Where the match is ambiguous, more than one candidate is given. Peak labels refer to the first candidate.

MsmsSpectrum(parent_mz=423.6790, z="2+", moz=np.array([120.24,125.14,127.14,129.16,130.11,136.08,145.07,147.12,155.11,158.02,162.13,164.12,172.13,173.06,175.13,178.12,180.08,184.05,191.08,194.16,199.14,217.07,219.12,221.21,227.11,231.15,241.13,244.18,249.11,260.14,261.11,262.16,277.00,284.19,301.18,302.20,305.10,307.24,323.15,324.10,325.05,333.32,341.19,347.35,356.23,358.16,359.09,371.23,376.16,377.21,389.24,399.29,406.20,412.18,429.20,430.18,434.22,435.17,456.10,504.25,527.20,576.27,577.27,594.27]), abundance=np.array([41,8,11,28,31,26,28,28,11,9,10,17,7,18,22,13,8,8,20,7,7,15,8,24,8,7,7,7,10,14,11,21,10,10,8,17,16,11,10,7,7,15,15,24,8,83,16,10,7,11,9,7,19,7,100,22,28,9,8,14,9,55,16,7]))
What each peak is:
175.13	y1 +R
399.29	y3 +GS[+79.9663]
456.10	y4 +G
527.20	y5 +A
173.06	b2 +AT
244.18	y2-98
325.05	y2-17
301.18	y3-98
358.16	y4-98
429.20	y5-98
576.27	y6-98
155.11	b2-18
302.20	b3-18
145.07	a2
120.24	immonium F
359.09	y4-98 13C
577.27	y6-98 13C
Best hit: ATFAGGS[+79.9663]R
Confidence in the match: almost certain
Also possible: none found
Modifications: phosphorylation on S7
Calculated mass: 845.3433 Da
Share of listed intensity explained: 42%
Protein: Protein furry homolog (Fry, E9Q8I9)
Residues whose order the peaks leave open: A1-T2, G6-S7

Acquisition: The biological material was derived from Mus musculus. Mass spectrometer used: Orbitrap Fusion Lumos. MS2 resolution: low (0.5 m/z tolerance).